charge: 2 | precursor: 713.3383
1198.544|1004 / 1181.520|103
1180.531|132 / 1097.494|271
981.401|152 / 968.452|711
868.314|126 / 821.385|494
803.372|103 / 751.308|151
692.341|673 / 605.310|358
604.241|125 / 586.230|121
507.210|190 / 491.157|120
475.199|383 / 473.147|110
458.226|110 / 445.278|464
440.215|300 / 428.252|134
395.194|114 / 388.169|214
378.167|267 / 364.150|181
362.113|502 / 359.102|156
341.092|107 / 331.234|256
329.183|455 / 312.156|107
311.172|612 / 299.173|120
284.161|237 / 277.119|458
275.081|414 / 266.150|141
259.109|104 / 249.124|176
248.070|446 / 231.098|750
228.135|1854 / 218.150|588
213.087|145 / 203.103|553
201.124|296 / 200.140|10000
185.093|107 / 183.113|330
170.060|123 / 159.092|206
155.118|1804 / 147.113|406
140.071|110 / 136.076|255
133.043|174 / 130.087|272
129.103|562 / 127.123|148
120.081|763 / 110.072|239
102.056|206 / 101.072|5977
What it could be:
1) [Carbamidomethyl]-AVTEFESC[Carbamidomethyl]NLAK: likely
Precursor neutral mass: 1424.662 Da
Annotation:
147.113  y1 +K
218.150  y2 +A
331.234  y3 +L
445.278  y4 +N
605.310  y5 +C[Carbamidomethyl]
692.341  y6 +S
821.385  y7 +E
968.452  y8 +F
1097.494  y9 +E
1198.544  y10 +T
228.135  b2 +[Carbamidomethyl]-AV
329.183  b3 +T
458.226  b4 +E
981.401  b8
129.103  y1-H2O
130.087  y1-NH3
201.124  y2-NH3
428.252  y4-NH3
1180.531  y10-H2O
1181.520  y10-NH3
311.172  b3-H2O
440.215  b4-H2O
101.072  a1
200.140  a2
203.103  TE-CO internal
213.087  TE-H2O internal
231.098  TE internal
248.070  SC[Carbamidomethyl] internal
249.124  EF-CO internal
259.109  EF-H2O internal
275.081  C[Carbamidomethyl]N internal
277.119  EF internal
299.173  NLA internal
362.113  SC[Carbamidomethyl]N internal
364.150  FES internal
378.167  TEF internal
388.169  C[Carbamidomethyl]NL internal
475.199  SC[Carbamidomethyl]NL internal
491.157  ESC[Carbamidomethyl]N internal
507.210  TEFE internal
102.056  imm(E)
120.081  imm(F)
133.043  imm(C(cam))

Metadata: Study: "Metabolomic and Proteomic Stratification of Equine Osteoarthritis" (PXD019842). The biological material was derived from Equus caballus. Proteins were cut into peptides with trypsin. Instrument used: Q Exactive.